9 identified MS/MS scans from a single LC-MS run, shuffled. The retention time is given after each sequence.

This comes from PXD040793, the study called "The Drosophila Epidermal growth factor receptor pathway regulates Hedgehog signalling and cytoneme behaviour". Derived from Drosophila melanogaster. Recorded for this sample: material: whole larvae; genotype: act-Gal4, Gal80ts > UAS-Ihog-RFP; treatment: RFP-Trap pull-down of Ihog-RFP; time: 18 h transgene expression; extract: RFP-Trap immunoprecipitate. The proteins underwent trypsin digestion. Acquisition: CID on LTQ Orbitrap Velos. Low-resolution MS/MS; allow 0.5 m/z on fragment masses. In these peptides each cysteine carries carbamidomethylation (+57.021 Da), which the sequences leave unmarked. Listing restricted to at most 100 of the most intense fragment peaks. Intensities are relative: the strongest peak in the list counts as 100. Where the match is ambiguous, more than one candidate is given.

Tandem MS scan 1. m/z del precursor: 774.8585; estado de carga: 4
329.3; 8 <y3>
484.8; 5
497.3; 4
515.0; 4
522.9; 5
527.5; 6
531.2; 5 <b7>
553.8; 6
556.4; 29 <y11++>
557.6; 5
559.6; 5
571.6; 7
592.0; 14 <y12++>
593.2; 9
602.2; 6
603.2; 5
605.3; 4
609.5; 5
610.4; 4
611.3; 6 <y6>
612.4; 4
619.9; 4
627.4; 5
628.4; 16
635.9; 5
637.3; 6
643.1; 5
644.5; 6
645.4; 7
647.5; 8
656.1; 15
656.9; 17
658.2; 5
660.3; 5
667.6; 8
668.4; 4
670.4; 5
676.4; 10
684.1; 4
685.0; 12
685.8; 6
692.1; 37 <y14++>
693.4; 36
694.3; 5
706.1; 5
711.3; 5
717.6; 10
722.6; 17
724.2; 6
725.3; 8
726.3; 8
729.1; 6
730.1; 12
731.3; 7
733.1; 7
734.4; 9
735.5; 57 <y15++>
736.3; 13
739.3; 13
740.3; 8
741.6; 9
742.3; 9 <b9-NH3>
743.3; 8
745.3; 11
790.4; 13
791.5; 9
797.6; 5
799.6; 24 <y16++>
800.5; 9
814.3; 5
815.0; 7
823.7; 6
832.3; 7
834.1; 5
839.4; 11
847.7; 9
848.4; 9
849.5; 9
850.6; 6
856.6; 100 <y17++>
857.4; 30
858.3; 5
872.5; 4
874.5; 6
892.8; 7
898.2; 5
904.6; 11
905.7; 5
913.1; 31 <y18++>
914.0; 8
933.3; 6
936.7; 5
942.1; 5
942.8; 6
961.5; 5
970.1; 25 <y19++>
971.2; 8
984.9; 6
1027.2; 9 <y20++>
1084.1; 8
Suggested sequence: AGGSNGSNNGNNNNLNQSAEAGSIENPGKPGR
Assignment confidence: very high, 99%
tR = 36.0 min

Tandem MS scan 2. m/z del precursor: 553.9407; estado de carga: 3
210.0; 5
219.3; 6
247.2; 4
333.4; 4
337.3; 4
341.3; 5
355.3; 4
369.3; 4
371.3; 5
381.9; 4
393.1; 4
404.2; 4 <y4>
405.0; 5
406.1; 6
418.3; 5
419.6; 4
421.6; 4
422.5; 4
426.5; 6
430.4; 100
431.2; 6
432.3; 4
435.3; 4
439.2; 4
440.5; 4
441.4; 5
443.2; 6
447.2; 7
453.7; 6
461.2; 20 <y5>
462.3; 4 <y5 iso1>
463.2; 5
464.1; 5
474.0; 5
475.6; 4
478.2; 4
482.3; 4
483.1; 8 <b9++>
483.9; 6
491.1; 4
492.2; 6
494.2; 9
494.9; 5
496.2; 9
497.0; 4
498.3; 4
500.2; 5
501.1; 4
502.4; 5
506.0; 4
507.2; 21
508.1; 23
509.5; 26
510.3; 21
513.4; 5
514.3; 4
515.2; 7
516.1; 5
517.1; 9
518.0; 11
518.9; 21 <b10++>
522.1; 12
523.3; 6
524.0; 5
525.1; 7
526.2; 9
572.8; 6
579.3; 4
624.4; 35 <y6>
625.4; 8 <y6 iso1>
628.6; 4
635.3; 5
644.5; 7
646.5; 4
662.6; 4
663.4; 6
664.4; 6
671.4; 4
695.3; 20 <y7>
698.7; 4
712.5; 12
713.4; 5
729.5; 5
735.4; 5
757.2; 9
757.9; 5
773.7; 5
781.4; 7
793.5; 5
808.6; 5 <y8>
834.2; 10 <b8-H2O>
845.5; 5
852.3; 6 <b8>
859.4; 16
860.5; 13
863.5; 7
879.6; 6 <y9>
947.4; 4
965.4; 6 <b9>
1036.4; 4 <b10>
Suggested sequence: EATACTFALAYGSAVK
Assignment confidence: very high, 99%
tR = 87.8 min

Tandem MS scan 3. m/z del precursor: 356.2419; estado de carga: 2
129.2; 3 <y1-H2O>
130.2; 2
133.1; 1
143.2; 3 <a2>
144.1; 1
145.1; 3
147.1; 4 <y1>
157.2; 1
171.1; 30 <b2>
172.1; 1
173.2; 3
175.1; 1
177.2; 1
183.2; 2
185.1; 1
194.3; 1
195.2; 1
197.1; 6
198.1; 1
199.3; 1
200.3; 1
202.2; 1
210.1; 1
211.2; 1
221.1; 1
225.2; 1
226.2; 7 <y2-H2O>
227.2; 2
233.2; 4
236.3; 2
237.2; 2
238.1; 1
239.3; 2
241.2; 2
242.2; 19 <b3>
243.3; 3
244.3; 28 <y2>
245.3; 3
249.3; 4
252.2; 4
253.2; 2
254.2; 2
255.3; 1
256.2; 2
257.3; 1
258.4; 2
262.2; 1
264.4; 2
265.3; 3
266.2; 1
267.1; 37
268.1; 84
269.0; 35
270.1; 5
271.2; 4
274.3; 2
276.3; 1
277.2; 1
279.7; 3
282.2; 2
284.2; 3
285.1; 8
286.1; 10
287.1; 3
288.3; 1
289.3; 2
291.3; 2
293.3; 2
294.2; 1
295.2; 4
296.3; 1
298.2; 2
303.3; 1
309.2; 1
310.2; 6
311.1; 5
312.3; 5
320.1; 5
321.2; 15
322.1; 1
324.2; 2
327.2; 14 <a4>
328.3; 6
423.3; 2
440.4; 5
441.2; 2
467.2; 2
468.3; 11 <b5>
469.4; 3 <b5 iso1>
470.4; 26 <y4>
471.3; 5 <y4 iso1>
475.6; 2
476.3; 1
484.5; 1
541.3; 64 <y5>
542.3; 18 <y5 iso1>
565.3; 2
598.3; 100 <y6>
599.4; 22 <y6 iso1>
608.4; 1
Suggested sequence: LGALLPK
Assignment confidence: high, 95%
tR = 45.0 min

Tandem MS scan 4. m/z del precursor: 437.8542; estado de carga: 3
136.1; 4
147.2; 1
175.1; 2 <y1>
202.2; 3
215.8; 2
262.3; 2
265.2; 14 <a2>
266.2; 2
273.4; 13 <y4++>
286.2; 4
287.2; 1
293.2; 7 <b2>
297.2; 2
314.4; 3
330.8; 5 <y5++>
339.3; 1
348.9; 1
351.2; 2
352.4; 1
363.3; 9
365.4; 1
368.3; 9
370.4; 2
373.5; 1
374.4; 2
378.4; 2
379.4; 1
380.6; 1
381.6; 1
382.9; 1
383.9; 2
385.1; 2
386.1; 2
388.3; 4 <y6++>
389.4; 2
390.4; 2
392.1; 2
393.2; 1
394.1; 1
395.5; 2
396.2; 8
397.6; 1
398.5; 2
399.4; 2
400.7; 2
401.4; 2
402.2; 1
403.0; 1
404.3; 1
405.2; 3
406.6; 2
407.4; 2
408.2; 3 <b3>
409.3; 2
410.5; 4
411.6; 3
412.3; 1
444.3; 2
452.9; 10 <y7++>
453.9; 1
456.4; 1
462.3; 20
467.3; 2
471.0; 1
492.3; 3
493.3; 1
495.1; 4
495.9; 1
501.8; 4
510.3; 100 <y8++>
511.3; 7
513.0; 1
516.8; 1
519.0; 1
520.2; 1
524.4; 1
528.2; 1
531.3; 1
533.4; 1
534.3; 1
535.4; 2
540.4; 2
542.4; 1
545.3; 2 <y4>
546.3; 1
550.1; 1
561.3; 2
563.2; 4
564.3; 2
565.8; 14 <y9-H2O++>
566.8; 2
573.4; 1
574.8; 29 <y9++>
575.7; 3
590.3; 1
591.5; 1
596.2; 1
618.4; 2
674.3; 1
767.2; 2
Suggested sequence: YEDEDDDRVR
Assignment confidence: very high, 99%
tR = 11.3 min

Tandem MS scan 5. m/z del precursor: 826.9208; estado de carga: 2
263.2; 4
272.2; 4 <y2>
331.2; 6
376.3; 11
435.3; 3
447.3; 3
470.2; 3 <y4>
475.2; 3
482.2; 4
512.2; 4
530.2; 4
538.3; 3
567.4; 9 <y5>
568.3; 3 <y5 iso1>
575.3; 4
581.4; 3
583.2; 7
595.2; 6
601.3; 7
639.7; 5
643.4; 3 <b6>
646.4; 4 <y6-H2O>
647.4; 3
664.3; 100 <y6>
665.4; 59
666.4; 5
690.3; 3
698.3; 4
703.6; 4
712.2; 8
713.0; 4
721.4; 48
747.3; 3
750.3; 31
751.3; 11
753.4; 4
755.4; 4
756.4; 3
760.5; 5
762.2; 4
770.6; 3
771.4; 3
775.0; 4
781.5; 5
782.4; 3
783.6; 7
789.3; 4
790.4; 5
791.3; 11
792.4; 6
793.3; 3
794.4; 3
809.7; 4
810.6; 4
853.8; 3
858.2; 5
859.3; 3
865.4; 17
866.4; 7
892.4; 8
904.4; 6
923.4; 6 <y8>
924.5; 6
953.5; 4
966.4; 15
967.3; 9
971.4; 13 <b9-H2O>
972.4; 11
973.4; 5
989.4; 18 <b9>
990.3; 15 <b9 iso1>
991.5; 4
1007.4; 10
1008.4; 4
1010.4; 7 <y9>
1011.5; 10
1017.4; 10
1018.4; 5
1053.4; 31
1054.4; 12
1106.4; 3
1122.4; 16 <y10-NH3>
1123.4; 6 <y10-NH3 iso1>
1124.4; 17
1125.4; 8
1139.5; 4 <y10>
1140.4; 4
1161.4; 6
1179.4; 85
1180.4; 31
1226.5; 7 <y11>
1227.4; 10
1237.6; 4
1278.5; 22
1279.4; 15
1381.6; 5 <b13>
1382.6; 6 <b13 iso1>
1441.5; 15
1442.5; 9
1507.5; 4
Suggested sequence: IEAISESVCPPPTPR
Assignment confidence: very high, 99%
tR = 69.2 min

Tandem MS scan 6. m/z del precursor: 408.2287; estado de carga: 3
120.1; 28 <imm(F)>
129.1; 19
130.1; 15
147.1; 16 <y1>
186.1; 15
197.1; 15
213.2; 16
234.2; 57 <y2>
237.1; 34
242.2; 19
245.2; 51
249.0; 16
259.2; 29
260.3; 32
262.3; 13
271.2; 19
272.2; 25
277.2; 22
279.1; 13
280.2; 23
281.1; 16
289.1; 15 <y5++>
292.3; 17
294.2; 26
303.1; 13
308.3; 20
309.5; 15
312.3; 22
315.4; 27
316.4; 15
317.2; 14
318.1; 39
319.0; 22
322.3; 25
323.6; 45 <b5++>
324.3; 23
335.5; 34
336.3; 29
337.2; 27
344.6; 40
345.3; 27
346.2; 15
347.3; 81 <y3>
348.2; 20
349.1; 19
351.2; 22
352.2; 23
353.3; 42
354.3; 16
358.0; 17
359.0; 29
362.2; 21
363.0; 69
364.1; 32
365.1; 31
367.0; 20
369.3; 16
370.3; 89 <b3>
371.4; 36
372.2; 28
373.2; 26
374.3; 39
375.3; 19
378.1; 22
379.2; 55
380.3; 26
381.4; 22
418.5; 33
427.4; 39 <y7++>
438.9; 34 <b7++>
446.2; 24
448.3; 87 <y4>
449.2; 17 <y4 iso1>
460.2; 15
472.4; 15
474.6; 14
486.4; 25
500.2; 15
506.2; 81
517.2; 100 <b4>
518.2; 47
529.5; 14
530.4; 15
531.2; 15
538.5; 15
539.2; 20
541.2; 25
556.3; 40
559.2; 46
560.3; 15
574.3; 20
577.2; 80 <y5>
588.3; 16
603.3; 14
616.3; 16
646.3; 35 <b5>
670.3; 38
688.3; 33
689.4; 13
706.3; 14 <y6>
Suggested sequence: KQLFEETISK
Assignment confidence: very high, 99%
tR = 44.3 min

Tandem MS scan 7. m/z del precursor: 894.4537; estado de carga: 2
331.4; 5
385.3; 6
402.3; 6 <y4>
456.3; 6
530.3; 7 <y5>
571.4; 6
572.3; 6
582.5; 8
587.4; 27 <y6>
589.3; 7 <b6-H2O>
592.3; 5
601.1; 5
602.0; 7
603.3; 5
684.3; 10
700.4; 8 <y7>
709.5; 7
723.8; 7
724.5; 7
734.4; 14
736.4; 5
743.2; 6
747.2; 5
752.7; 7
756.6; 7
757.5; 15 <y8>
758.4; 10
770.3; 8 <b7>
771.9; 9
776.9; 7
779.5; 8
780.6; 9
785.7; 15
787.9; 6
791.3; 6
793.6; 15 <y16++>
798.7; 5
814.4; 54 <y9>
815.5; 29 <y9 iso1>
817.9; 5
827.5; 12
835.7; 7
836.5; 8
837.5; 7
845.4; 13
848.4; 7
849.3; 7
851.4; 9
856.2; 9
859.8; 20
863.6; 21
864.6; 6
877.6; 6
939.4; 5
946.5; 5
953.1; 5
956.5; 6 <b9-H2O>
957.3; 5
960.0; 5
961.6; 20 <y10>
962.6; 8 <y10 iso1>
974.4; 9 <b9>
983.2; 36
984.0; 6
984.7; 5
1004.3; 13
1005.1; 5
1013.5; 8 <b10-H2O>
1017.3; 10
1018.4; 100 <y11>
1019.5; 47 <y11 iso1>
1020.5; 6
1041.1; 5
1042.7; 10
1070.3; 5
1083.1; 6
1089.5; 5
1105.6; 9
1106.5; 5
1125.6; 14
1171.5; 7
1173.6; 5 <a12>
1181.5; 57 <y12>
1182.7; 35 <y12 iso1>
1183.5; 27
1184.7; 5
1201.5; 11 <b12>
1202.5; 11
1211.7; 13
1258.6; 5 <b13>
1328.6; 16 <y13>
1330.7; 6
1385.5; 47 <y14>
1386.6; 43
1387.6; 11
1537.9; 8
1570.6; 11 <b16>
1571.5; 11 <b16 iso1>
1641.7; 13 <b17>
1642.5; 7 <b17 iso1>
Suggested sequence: DSTVGFYGFGGIGQAIAK
Assignment confidence: very high, 99%
tR = 111.4 min

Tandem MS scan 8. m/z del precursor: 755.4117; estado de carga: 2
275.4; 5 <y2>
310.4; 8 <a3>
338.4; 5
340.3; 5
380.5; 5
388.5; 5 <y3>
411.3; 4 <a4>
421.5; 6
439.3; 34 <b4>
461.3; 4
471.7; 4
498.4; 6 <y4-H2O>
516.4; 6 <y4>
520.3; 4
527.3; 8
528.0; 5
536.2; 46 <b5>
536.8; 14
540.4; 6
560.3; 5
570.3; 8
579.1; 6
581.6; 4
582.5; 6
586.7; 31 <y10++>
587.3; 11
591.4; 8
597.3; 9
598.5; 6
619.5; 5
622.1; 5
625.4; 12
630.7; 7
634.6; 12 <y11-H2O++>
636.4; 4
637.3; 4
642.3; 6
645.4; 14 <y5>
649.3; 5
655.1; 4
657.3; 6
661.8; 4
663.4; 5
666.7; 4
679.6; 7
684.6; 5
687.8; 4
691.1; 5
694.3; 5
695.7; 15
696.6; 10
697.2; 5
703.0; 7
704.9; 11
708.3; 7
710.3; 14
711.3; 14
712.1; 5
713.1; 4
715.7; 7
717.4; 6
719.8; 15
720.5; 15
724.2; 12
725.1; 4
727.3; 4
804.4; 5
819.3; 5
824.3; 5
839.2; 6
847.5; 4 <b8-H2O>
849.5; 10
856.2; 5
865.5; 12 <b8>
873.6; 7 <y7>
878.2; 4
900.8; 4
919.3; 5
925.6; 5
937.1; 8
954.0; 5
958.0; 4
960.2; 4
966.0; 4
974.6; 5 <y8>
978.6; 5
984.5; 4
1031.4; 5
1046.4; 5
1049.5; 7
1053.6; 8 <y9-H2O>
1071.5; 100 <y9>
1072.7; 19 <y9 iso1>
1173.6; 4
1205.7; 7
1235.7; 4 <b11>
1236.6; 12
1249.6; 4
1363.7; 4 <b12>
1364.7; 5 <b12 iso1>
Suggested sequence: (-17.03)-QILTPTEVEQLQK
Assignment confidence: very high, 99%
tR = 103.0 min

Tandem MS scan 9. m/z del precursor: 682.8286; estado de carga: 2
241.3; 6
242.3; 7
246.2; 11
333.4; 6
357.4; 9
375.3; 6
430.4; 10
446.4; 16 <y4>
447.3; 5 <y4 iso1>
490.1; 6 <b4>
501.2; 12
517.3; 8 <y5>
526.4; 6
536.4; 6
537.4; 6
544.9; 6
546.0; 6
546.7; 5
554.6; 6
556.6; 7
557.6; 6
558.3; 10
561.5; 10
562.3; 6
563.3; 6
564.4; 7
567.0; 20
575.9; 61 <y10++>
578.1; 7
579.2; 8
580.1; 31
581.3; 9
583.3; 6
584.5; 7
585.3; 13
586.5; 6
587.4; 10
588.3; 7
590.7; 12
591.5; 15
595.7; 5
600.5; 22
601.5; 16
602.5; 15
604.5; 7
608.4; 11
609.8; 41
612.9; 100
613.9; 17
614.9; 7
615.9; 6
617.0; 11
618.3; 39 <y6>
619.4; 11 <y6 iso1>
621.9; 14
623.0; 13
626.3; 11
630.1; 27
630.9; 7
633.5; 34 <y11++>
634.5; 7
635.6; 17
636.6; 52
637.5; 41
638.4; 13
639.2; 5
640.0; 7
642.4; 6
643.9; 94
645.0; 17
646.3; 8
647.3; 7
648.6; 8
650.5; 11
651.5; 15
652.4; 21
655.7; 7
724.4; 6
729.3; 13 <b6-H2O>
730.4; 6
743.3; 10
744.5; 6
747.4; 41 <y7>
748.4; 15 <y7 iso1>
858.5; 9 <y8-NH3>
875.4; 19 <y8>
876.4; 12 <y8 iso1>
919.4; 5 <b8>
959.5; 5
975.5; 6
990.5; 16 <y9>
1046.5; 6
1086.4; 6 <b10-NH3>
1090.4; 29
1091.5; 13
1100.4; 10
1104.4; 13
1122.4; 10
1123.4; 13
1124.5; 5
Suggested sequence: VDCDKETAIASR
Assignment confidence: very high, 99%
tR = 14.2 min